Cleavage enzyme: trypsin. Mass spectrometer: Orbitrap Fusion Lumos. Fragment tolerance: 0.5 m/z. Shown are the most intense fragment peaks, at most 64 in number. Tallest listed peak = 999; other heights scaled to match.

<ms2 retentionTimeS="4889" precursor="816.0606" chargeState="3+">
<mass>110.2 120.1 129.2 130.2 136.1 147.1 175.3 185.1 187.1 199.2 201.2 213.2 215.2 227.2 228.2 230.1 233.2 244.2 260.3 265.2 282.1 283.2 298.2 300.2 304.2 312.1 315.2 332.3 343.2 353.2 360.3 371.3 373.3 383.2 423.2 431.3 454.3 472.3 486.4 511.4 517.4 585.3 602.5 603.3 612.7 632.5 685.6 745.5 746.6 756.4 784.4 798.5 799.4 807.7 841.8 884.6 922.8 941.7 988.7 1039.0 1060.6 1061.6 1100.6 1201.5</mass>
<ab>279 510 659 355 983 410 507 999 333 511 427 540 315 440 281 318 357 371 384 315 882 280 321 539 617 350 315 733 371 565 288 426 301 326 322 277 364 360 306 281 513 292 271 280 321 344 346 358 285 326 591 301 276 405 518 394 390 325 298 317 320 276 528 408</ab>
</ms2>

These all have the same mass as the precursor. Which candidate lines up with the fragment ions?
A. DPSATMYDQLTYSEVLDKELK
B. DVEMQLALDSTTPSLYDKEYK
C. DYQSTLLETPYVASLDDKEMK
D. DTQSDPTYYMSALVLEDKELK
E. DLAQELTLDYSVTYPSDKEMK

Answer: A
Matched b and y ions stand at 16 for A, 5 for B, 2 for C, 6 for D and 3 for E.

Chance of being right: 99%
Fragment assignments:
129.2	y1-18
136.1	Y immonium
147.1	y1
185.1	a2
213.2	b2
260.3	y2
282.1	b3-18
300.2	b3
353.2	b4-18
371.3	b4
472.3	b5
517.4	y4
585.3	b6-18
603.3	b6
612.7	y10^2 or b11^2
632.5	y5
745.5	y6
922.8	y15^2
1060.6	y9